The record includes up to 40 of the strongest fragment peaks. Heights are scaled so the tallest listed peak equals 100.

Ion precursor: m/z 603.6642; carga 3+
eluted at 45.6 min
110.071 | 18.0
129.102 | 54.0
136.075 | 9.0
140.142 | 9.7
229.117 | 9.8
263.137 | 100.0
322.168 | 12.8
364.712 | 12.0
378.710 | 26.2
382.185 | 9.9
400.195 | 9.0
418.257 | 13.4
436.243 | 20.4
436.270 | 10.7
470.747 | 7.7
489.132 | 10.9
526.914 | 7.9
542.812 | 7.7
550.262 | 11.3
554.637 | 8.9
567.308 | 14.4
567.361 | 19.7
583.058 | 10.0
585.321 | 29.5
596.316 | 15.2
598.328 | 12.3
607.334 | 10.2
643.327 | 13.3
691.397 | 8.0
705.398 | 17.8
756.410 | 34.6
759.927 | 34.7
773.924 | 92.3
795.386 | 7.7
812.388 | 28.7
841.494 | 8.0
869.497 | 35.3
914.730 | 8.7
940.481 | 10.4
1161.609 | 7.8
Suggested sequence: SHRYVILKSEPVHPF
Est. probability: 99%
Alternative assignments: nothing close
Modified residues: none
Chemical formula: C85H129N23O21
Precursor error: -1.4 ppm
Explained intensity: 61%
Bond coverage: 8 of 14
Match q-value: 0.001
Protein match: Prolow-density lipoprotein receptor-related protein 1 (LRP1, Q07954)
Protein positions: 2409-2423
Species: Homo sapiens
Fragment matches:
263.137 y2
400.195 y3
596.316 y5
812.388 y7
940.481 y8
470.747 y8++
643.327 b5
322.168 b5++
756.410 b6
378.710 b6++
869.497 b7
542.812 b9++
607.334 b10++
705.398 b12++
773.924 b13++
382.185 y3-H2O
598.328 b10-H2O++
841.494 a7
110.071 imm. H
136.075 imm. Y

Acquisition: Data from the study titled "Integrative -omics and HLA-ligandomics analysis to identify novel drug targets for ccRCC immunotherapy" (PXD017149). Taxonomy: Homo sapiens. Conditions of this sample: material: tumor tissue; clinical group: clear cell renal cell carcinoma; extract: HLA class II peptides (Tü39 and L243 immunoprecipitation). The analysis was done without digesting the sample with a protease. Fragmentation by HCD; spectra measured on LTQ Orbitrap.